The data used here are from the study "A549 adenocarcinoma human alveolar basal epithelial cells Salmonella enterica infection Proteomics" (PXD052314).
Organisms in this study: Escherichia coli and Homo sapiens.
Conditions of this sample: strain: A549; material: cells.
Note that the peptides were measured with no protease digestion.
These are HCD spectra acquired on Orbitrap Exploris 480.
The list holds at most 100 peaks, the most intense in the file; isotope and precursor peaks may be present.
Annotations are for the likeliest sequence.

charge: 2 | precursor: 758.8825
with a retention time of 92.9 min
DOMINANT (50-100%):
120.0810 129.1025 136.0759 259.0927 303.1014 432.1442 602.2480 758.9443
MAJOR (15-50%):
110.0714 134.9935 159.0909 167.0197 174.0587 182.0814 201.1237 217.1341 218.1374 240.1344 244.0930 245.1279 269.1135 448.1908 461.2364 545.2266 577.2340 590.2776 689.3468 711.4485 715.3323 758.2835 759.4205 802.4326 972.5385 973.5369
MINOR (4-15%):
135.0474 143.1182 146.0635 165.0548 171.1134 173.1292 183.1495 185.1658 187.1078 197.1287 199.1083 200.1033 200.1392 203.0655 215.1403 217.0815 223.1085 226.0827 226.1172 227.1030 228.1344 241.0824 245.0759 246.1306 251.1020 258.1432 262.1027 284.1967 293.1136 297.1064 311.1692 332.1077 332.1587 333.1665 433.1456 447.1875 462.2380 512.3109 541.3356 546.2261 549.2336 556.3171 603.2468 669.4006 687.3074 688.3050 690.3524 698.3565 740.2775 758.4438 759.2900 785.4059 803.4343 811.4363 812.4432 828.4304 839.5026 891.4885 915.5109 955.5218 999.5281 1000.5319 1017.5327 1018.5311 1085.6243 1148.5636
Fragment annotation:
y2 262.1027
y4 461.2364
y5 590.2776
y6 689.3468
y7 802.4326
y8 915.5109
y9 972.5385
y10 1085.6243
b1 174.0587
b2 303.1014
b3 432.1442
b4 545.2266
b5 602.2480
b6 715.3323
b7 828.4304
y2-H2O 244.0930
y2-NH3 245.0759
y7-NH3 785.4059
y9-NH3 955.5218
a1 146.0635
IGI internal 284.1967
b3 M+1 433.1456
y4 M+1 462.2380
b4 M+1 546.2261
b5 M+1 603.2468
y6 M+1 690.3524
y7 M+1 803.4343
y9 M+1 973.5369
Rank 1: (+42.01)-MEEIGILVEKAQD (99%)
Mods: acetylation on the N-terminus | Elemental formula: C65H109N15O24S | Theoretical neutral mass: 1515.7491 Da | Mass error: +0.9 ppm | Intensity explained: 34% | Bonds covered: 10 of 12 | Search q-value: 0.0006 | Protein's organism: Homo sapiens | Observed mass: 1515.750 Da | Residues whose order the peaks leave open: K10-A11, Q12-D13